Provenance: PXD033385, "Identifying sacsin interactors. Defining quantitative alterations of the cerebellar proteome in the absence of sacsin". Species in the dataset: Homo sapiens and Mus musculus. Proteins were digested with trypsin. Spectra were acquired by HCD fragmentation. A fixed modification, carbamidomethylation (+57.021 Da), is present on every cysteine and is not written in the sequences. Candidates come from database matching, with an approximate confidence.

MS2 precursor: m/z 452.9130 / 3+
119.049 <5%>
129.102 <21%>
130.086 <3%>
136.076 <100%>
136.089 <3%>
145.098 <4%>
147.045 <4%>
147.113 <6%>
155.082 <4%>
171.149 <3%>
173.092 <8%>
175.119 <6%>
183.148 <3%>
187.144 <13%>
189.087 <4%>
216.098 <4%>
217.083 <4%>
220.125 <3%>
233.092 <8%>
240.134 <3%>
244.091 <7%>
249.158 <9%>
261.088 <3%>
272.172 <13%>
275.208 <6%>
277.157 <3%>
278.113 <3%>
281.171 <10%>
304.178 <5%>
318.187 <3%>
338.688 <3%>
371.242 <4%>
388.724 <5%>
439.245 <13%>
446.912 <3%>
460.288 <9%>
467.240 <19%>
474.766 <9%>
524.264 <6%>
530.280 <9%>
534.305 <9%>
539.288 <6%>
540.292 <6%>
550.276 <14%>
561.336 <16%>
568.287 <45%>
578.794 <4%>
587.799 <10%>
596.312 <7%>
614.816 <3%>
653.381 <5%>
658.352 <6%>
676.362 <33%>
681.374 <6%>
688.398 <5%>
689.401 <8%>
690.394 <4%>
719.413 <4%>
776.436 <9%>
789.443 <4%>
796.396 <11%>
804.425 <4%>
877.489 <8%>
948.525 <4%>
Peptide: RFYTIDTGQKK, 0.99
Cleavages seen: 8 of 10
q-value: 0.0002
Order taken from the database: R1-F2, G8-Q9
Fragment annotation: {"136.08": "imm. Y", "568.29": "b4", "676.36": "y6", "129.10": "y1-H2O", "467.24": "b3", "561.34": "y5", "550.28": "b4-H2O", "439.25": "a3", "796.40": "b6", "281.17": "y5²⁺", "460.29": "y4", "681.37": "b5", "540.29": "a4", "275.21": "y2", "147.11": "y1", "658.35": "y6-H2O", "653.38": "a5", "304.18": "b2", "217.08": "int DT", "789.44": "y7", "189.09": "int DT-CO", "130.09": "y1-NH3", "338.69": "y6²⁺", "446.91": "prec-H2O³⁺"}